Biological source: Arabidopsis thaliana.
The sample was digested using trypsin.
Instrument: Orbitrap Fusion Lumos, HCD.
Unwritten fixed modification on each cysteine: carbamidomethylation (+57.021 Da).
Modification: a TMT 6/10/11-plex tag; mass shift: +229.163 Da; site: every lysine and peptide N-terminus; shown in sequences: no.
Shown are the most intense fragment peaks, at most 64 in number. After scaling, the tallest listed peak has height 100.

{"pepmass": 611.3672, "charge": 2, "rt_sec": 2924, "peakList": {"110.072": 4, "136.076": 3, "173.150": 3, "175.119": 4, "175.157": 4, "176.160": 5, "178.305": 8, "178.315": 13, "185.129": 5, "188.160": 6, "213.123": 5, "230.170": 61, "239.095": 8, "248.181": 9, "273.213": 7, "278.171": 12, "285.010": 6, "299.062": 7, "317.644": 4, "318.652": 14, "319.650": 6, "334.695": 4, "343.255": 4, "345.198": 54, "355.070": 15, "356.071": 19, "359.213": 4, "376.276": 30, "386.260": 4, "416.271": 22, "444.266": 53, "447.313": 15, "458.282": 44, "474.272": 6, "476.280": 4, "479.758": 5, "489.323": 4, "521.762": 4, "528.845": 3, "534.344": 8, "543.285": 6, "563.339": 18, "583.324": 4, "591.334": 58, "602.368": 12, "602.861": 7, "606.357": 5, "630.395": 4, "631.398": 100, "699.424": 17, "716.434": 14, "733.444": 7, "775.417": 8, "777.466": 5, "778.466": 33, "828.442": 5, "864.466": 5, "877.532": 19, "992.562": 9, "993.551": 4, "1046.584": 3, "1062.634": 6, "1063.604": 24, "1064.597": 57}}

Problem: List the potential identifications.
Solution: DVFPSAK, probability 99%

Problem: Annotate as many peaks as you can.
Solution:
| m/z | ion |
|---|---|
| 230.170 | tag ion |
| 345.198 | b1 |
| 376.276 | y1 |
| 416.271 | a2 |
| 444.266 | b2 |
| 447.313 | y2 |
| 534.344 | y3 |
| 563.339 | a3 |
| 591.334 | b3 |
| 631.398 | y4 |
| 775.417 | b5 |
| 778.466 | y5 |
| 828.442 | b6-H2O |
| 877.532 | y6 |

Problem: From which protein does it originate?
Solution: Protein STRICTOSIDINE SYNTHASE-LIKE 10 (SSL10, Q4V3D9), residues 41 to 47 (not unique: other genes encoding it, 5).

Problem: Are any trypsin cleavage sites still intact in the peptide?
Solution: No, none.